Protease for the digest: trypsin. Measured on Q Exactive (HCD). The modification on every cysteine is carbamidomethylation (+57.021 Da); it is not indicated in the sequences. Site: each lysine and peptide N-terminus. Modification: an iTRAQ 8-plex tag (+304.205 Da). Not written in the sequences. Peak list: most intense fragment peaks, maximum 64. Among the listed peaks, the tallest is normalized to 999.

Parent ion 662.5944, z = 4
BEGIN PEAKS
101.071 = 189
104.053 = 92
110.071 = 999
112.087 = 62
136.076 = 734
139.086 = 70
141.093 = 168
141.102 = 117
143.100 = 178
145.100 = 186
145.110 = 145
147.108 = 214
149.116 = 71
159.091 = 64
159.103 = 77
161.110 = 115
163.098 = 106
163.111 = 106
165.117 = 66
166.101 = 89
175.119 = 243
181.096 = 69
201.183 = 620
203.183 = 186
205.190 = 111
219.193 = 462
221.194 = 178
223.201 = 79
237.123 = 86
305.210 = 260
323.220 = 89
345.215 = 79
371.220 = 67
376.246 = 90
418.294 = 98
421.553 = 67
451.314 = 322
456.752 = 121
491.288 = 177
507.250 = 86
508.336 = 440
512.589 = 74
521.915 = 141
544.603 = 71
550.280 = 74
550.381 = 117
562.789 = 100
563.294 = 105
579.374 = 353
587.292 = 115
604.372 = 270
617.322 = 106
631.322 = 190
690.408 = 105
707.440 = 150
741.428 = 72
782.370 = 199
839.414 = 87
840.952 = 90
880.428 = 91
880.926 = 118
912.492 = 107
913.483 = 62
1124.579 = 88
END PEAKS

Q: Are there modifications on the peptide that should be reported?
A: Negative.

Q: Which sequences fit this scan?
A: WLHGNPDHMGNITYQAGK (confidence 99%)

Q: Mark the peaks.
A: 101.07 = imm Q; 104.05 = imm M; 110.07 = imm H; 136.08 = imm Y; 159.09 = imm W; 305.21 = cleaved tag; 371.22 = b3^2+; 451.31 = y1; 456.75 = b5^2+; 491.29 = b1; 508.34 = y2; 521.92 = b11^3+; 562.79 = b7^2+; 563.29 = b7^2+ isotope; 579.37 = y3; 604.37 = b2; 631.32 = b8^2+; 690.41 = y4-NH3; 707.44 = y4; 741.43 = b3; 782.37 = b11^2+; 880.43 = b13-H2O^2+; 880.93 = b13-NH3^2+; 912.49 = b5; 1124.58 = b7

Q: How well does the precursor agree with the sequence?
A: Using the theoretical m/z of 662.5969, one obtains an error of -3.8 ppm.

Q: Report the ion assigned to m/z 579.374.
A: That's y3 at m/z 579.374, in other words the last 3 residues (AGK), charge 1+.

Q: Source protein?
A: Uncharacterized protein (PCOR1329_LOCUS34936, A0ABN9T368, Prorocentrum cordatum), residues 174 to 191.